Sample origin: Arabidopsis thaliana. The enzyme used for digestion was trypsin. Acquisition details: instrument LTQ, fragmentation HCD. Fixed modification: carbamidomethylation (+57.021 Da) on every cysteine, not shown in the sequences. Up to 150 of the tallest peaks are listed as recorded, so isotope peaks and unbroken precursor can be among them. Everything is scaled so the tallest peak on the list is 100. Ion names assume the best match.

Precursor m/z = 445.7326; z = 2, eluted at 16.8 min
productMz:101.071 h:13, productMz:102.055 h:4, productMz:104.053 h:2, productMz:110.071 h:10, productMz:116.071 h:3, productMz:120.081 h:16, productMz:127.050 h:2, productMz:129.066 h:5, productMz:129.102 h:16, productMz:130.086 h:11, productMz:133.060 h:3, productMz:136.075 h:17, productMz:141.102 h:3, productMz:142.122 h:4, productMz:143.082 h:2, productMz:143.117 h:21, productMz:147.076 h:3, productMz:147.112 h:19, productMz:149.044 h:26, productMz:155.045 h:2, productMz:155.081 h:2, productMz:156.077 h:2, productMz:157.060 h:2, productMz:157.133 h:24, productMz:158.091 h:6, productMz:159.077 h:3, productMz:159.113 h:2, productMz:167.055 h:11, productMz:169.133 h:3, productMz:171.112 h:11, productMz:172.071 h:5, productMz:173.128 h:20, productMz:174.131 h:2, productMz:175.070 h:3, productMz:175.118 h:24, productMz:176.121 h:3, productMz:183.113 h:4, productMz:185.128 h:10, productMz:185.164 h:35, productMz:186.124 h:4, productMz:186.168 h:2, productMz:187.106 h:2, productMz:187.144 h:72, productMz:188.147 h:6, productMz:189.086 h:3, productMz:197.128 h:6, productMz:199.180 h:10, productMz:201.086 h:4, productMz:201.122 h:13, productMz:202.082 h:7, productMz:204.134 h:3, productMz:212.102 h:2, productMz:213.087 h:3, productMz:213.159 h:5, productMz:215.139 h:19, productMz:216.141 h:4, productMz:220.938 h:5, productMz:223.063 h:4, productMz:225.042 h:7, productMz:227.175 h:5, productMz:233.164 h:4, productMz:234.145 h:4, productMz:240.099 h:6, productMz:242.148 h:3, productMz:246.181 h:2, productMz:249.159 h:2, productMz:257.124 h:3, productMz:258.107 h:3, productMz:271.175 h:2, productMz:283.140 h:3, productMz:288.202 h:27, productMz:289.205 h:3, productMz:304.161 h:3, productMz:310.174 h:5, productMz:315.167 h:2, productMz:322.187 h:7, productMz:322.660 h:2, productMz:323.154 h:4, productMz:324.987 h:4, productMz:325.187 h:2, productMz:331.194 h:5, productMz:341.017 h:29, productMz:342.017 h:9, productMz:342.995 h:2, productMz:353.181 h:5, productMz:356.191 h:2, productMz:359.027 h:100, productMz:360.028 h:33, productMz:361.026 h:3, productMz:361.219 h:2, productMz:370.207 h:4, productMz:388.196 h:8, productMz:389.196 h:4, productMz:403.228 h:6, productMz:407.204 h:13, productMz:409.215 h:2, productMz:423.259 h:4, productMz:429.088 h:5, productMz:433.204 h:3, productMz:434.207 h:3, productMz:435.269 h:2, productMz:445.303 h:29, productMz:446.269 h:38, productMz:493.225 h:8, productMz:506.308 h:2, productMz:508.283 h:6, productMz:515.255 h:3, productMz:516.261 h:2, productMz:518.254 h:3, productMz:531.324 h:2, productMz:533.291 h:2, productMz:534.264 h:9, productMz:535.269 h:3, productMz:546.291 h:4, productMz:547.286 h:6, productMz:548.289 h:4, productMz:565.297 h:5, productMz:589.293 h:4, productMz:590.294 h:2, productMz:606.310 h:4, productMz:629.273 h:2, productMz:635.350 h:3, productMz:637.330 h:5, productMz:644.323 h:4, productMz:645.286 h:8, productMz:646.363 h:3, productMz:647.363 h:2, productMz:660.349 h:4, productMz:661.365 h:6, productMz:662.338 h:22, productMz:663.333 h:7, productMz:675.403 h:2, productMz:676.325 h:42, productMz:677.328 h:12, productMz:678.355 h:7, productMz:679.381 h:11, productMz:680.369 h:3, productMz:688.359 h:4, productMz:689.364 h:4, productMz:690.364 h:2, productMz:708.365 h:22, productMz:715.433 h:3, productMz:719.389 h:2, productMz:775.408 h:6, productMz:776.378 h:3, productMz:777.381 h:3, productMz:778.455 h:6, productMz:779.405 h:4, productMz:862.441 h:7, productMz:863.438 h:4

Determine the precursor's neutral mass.
Subtract 1.00728 from the m/z and multiply the result by 2: 889.451 Da.

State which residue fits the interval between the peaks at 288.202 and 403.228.
gap=115.026; residue=aspartate (D); residue mass=115.027

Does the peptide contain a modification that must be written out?
Modifications to report: none.

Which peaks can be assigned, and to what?
158.091 [y1-NH3] | 175.118 [y1] | 176.121 [y1 isotope] | 187.144 [a2] | 188.147 [a2 isotope] | 197.128 [b2-H2O] | 215.139 [b2] | 216.141 [b2 isotope] | 271.175 [y2-NH3] | 288.202 [y2] | 289.205 [y2 isotope] | 403.228 [y3] | 518.254 [y4] | 589.293 [y5] | 590.294 [y5 isotope] | 676.325 [y6] | 677.328 [y6 isotope]

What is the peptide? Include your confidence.
TLSADDLR [0.99]